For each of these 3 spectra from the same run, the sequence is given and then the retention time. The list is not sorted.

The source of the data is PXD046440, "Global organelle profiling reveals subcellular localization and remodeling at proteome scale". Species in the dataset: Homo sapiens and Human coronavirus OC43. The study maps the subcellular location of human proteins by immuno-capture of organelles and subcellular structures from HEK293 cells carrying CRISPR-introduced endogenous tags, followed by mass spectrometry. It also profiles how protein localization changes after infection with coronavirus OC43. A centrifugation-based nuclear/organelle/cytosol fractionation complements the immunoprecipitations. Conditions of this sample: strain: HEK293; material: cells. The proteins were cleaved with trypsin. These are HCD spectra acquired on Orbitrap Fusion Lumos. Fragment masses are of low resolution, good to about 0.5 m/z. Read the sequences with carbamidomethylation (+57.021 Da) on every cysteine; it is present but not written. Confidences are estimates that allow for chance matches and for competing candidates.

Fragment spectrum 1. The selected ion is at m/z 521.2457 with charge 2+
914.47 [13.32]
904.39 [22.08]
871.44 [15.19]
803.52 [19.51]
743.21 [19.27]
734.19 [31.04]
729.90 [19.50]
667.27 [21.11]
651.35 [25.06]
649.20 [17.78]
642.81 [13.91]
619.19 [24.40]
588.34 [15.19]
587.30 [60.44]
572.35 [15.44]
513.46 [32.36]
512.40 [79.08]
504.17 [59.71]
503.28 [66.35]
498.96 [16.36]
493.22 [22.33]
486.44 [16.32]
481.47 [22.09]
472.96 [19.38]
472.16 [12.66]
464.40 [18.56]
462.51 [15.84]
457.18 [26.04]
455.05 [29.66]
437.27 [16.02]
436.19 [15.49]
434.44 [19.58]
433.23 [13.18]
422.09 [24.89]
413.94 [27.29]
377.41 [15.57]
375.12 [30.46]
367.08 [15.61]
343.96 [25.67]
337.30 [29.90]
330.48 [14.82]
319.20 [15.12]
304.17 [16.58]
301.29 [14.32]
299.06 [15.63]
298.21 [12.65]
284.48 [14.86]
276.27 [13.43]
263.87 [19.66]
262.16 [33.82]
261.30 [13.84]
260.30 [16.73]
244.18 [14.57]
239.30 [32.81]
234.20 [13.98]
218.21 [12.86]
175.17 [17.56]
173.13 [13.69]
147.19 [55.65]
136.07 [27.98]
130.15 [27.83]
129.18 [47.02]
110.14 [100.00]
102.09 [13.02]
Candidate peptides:
  HTTDPDIDK | secure
What each peak is:
914.47 [13.32] = unassigned
904.39 [22.08] = y8
871.44 [15.19] = unassigned
803.52 [19.51] = y7
743.21 [19.27] = unassigned
734.19 [31.04] = unassigned
729.90 [19.50] = unassigned
667.27 [21.11] = b6
651.35 [25.06] = unassigned
649.20 [17.78] = b6-H2O
642.81 [13.91] = unassigned
619.19 [24.40] = unassigned
588.34 [15.19] = y5 M+1
587.30 [60.44] = y5
572.35 [15.44] = unassigned
513.46 [32.36] = unassigned
512.40 [79.08] = parent-H2O++
504.17 [59.71] = unassigned
503.28 [66.35] = unassigned
498.96 [16.36] = unassigned
493.22 [22.33] = unassigned
486.44 [16.32] = unassigned
481.47 [22.09] = unassigned
472.96 [19.38] = unassigned
472.16 [12.66] = unassigned
464.40 [18.56] = unassigned
462.51 [15.84] = unassigned
457.18 [26.04] = unassigned
455.05 [29.66] = b4
437.27 [16.02] = b4-H2O
436.19 [15.49] = unassigned
434.44 [19.58] = unassigned
433.23 [13.18] = unassigned
422.09 [24.89] = unassigned
413.94 [27.29] = unassigned
377.41 [15.57] = unassigned
375.12 [30.46] = y3
367.08 [15.61] = unassigned
343.96 [25.67] = unassigned
337.30 [29.90] = unassigned
330.48 [14.82] = unassigned
319.20 [15.12] = unassigned
304.17 [16.58] = unassigned
301.29 [14.32] = unassigned
299.06 [15.63] = unassigned
298.21 [12.65] = unassigned
284.48 [14.86] = unassigned
276.27 [13.43] = unassigned
263.87 [19.66] = unassigned
262.16 [33.82] = y2
261.30 [13.84] = unassigned
260.30 [16.73] = unassigned
244.18 [14.57] = unassigned
239.30 [32.81] = b2
234.20 [13.98] = unassigned
218.21 [12.86] = unassigned
175.17 [17.56] = unassigned
173.13 [13.69] = unassigned
147.19 [55.65] = y1
136.07 [27.98] = unassigned
130.15 [27.83] = unassigned
129.18 [47.02] = y1-H2O
110.14 [100.00] = unassigned
102.09 [13.02] = unassigned
RT: 7.9 min

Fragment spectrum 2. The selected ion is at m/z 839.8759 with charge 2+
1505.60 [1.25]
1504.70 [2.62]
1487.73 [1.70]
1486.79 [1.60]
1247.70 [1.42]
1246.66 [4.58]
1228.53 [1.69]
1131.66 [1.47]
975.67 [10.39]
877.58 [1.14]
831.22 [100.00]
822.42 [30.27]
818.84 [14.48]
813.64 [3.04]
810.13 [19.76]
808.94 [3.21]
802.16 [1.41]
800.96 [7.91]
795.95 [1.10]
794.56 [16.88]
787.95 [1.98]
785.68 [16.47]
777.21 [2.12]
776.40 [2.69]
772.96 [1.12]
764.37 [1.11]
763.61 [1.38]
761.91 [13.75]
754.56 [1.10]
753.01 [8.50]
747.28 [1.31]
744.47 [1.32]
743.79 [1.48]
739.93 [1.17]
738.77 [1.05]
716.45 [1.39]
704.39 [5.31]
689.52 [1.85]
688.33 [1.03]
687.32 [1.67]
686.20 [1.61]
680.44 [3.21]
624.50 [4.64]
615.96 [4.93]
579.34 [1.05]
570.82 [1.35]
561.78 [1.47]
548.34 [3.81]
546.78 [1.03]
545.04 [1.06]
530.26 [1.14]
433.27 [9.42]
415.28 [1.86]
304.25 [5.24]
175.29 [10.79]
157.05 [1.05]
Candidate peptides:
  TAEECRLDRDEER | secure
What each peak is:
1505.60 [1.25] = b12 M+1
1504.70 [2.62] = b12
1487.73 [1.70] = unassigned
1486.79 [1.60] = unassigned
1247.70 [1.42] = b10 M+1
1246.66 [4.58] = b10
1228.53 [1.69] = unassigned
1131.66 [1.47] = unassigned
975.67 [10.39] = b8
877.58 [1.14] = unassigned
831.22 [100.00] = parent-H2O++
822.42 [30.27] = unassigned
818.84 [14.48] = unassigned
813.64 [3.04] = unassigned
810.13 [19.76] = unassigned
808.94 [3.21] = unassigned
802.16 [1.41] = unassigned
800.96 [7.91] = unassigned
795.95 [1.10] = unassigned
794.56 [16.88] = unassigned
787.95 [1.98] = unassigned
785.68 [16.47] = unassigned
777.21 [2.12] = unassigned
776.40 [2.69] = unassigned
772.96 [1.12] = unassigned
764.37 [1.11] = unassigned
763.61 [1.38] = unassigned
761.91 [13.75] = unassigned
754.56 [1.10] = unassigned
753.01 [8.50] = b12++
747.28 [1.31] = unassigned
744.47 [1.32] = unassigned
743.79 [1.48] = unassigned
739.93 [1.17] = unassigned
738.77 [1.05] = unassigned
716.45 [1.39] = unassigned
704.39 [5.31] = y5
689.52 [1.85] = unassigned
688.33 [1.03] = unassigned
687.32 [1.67] = unassigned
686.20 [1.61] = unassigned
680.44 [3.21] = y10-H2O++
624.50 [4.64] = unassigned
615.96 [4.93] = y9-H2O++
579.34 [1.05] = unassigned
570.82 [1.35] = unassigned
561.78 [1.47] = unassigned
548.34 [3.81] = y4
546.78 [1.03] = unassigned
545.04 [1.06] = unassigned
530.26 [1.14] = unassigned
433.27 [9.42] = y3
415.28 [1.86] = unassigned
304.25 [5.24] = y2
175.29 [10.79] = y1
157.05 [1.05] = unassigned
RT: 9.8 min

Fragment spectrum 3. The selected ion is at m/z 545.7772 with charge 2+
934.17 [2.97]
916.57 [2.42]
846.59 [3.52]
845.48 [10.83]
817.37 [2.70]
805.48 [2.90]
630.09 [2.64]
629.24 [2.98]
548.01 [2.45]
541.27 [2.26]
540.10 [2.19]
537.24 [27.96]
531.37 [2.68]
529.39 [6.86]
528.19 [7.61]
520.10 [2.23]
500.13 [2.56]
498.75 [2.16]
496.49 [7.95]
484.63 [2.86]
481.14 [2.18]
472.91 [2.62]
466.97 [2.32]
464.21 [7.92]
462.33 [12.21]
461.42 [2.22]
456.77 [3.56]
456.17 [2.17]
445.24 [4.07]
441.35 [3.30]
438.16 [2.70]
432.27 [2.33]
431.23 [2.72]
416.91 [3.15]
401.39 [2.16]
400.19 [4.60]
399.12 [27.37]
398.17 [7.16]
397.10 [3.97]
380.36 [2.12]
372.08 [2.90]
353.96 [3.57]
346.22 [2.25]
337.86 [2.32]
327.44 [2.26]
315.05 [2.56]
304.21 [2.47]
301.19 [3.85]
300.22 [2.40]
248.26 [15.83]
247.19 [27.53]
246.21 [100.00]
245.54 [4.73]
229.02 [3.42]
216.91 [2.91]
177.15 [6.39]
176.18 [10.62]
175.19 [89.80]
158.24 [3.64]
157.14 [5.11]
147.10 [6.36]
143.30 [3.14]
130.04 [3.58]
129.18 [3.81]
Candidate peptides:
  RELTESEAR | secure
What each peak is:
934.17 [2.97] = unassigned
916.57 [2.42] = unassigned
846.59 [3.52] = b7 M+1
845.48 [10.83] = b7
817.37 [2.70] = unassigned
805.48 [2.90] = y7
630.09 [2.64] = unassigned
629.24 [2.98] = unassigned
548.01 [2.45] = unassigned
541.27 [2.26] = unassigned
540.10 [2.19] = unassigned
537.24 [27.96] = unassigned
531.37 [2.68] = unassigned
529.39 [6.86] = unassigned
528.19 [7.61] = unassigned
520.10 [2.23] = unassigned
500.13 [2.56] = unassigned
498.75 [2.16] = unassigned
496.49 [7.95] = unassigned
484.63 [2.86] = unassigned
481.14 [2.18] = unassigned
472.91 [2.62] = unassigned
466.97 [2.32] = unassigned
464.21 [7.92] = unassigned
462.33 [12.21] = y4
461.42 [2.22] = unassigned
456.77 [3.56] = unassigned
456.17 [2.17] = unassigned
445.24 [4.07] = y4-NH3
441.35 [3.30] = unassigned
438.16 [2.70] = unassigned
432.27 [2.33] = unassigned
431.23 [2.72] = unassigned
416.91 [3.15] = unassigned
401.39 [2.16] = unassigned
400.19 [4.60] = b3 M+1
399.12 [27.37] = b3
398.17 [7.16] = unassigned
397.10 [3.97] = unassigned
380.36 [2.12] = unassigned
372.08 [2.90] = unassigned
353.96 [3.57] = unassigned
346.22 [2.25] = unassigned
337.86 [2.32] = unassigned
327.44 [2.26] = unassigned
315.05 [2.56] = unassigned
304.21 [2.47] = unassigned
301.19 [3.85] = unassigned
300.22 [2.40] = unassigned
248.26 [15.83] = unassigned
247.19 [27.53] = unassigned
246.21 [100.00] = y2
245.54 [4.73] = unassigned
229.02 [3.42] = unassigned
216.91 [2.91] = unassigned
177.15 [6.39] = unassigned
176.18 [10.62] = unassigned
175.19 [89.80] = y1
158.24 [3.64] = unassigned
157.14 [5.11] = y1-H2O
147.10 [6.36] = unassigned
143.30 [3.14] = unassigned
130.04 [3.58] = unassigned
129.18 [3.81] = a1
RT: 7.1 min